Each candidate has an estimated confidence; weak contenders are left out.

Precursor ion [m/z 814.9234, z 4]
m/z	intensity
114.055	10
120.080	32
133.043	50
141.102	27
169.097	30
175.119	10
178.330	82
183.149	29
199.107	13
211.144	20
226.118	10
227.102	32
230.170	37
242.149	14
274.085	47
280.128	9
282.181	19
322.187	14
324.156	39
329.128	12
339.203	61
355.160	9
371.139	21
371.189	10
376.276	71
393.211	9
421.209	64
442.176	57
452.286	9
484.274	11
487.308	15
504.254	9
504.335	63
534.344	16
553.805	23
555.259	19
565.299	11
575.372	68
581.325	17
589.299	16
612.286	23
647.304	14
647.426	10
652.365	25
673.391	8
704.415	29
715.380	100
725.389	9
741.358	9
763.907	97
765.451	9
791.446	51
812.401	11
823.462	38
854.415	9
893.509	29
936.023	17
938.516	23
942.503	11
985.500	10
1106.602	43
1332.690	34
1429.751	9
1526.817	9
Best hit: (ac)-AC(cam)PALGLEALQPLQPEPPPEPAFSEAQK(tmt), 0.99
Modifications: acetylation on the N-terminus, carbamidomethylation on C2 and a TMT 6/10/11-plex tag on K28
Error: -1.3 ppm
Explained intensity: 80%
Backbone bonds with an ion: 17 of 27
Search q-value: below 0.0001
From protein: LIM and calponin homology domains-containing protein 1 (LIMCH1, Q9UPQ0)
Protein's organism: Homo sapiens
Order not shown by the fragments: L7-E8, A9-E16, P19-E20, P21-A22
Peak labels: {"b1": 114.055, "F immonium": 120.080, "C(cam) immonium": 133.043, "PA-CO internal": 141.102, "PA internal": 169.097, "PL-CO internal": 183.149, "PE-CO internal": 199.107, "PL internal": 211.144, "QP internal": 226.118, "PE internal": 227.102, "whole tag": 230.170, "LQ internal": 242.149, "b2": 274.085, "PAL internal": 282.181, "PEP internal": 324.156, "C(cam)PA internal": 329.128, "LQP internal": 339.203, "QPE internal": 355.160, "b3": 371.139, "y1": 376.276, "PEPP internal": 421.209, "b4": 442.176, "LQPL internal": 452.286, "y2-NH3": 487.308, "y2": 504.335, "y8 2+": 553.805, "b5": 555.259, "PLQPE internal": 565.299, "y3": 575.372, "PALGLE internal": 581.325, "PPPEPA internal": 589.299, "b6": 612.286, "PEPPPE internal": 647.304, "y4": 704.415, "y11 2+": 715.380, "y12 2+": 763.907, "y5": 791.446, "b8": 854.415, "y6": 938.516, "y8": 1106.602, "y10": 1332.690, "y11": 1429.751, "y12": 1526.817}

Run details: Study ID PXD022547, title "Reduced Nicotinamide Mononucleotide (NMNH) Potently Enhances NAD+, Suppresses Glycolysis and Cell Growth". Biological source: Homo sapiens. Recorded for this sample: material: cultured cells. Protease for the digest: trypsin. How were the spectra acquired? On Orbitrap Fusion Lumos, using HCD.